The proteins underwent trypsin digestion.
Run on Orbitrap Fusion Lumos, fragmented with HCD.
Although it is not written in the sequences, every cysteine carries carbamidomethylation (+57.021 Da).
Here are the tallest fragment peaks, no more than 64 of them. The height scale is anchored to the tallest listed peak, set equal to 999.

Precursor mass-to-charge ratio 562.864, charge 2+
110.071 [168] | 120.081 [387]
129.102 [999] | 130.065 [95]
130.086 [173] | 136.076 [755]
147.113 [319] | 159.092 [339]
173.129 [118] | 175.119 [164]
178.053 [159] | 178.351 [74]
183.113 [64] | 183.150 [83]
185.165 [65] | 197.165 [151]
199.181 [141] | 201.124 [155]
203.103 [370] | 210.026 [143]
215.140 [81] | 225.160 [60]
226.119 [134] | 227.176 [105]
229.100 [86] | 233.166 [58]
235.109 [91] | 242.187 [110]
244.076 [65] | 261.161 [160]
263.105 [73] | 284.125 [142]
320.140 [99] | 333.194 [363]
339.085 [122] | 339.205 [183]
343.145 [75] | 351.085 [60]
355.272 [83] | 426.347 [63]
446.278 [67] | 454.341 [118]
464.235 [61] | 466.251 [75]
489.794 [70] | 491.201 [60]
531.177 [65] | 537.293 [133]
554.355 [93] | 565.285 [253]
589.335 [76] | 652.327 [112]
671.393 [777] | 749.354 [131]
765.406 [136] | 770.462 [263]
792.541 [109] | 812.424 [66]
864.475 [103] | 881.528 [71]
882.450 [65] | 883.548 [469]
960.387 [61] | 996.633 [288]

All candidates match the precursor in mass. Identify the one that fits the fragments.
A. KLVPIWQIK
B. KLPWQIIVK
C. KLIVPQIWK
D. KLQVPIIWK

Option C. Matched b and y ion counts: 4 for A, 4 for B, 11 for C and 7 for D.

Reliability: confident, 99%
Fragment assignments: y1 147.11 | y2 333.19 | y3 446.28 | y5 671.39 | y6 770.46 | y7 883.55 | y8 996.63 | b2 242.19 | b3 355.27 | b4 454.34 | b7 792.54 | y1-H2O 129.10 | y1-NH3 130.09 | b2-NH3 225.16 | a4 426.35 | prec-NH3++ 554.36 | internal PQI 339.21 | imm(W) 159.09